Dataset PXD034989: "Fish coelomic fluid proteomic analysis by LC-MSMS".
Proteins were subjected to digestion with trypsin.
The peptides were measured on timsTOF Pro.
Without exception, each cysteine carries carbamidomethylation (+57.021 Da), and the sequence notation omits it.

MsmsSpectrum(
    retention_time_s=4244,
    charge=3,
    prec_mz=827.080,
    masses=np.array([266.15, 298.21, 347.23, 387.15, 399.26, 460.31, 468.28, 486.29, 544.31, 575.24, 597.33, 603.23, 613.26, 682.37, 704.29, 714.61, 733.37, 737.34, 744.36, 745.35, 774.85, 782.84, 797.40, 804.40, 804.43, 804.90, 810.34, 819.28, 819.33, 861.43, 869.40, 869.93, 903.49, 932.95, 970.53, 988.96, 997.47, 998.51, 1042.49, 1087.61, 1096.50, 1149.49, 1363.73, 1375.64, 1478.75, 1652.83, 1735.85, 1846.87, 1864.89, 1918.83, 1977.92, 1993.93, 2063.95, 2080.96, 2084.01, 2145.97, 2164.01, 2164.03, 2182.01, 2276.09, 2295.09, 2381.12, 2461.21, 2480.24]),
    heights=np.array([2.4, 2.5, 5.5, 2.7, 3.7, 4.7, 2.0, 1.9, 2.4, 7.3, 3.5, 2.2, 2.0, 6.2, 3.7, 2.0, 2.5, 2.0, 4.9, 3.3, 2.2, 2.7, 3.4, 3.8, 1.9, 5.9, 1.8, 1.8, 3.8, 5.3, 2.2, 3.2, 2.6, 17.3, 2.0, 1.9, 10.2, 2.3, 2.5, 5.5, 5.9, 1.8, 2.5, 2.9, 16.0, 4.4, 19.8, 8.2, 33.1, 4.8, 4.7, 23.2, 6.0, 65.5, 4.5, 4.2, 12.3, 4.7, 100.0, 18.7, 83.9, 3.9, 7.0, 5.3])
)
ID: AILTSEEQEDFEAIRGDDITVK
Assignment confidence: 0.99
Lower-ranked matches: nothing close
PTMs: none; Explained intensity: 76%; Bonds covered: 13 of 21; Precursor neutral mass: 2478.218 Da
Assigned peaks:
| m/z | ion |
|---|---|
| 298.21 | b3 |
| 347.23 | y3 |
| 387.15 | EEQ internal |
| 399.26 | b4 |
| 460.31 | y4 |
| 468.28 | b5-H2O |
| 486.29 | b5 |
| 544.31 | y10++ |
| 597.33 | b6-H2O |
| 682.37 | y12++ |
| 804.40 | y14++ |
| 804.90 | y14++ 13C |
| 903.49 | y8 |
| 932.95 | y16++ |
| 988.96 | y17-NH3++ |
| 997.47 | y17++ |
| 1087.61 | y10 |
| 1363.73 | y12 |
| 1478.75 | y13 |
| 1735.85 | y15 |
| 1846.87 | y16-H2O |
| 1864.89 | y16 |
| 1993.93 | y17 |
| 2063.95 | y18-NH3 |
| 2080.96 | y18 |
| 2164.01 | y19-H2O |
| 2182.01 | y19 |
| 2295.09 | y20 |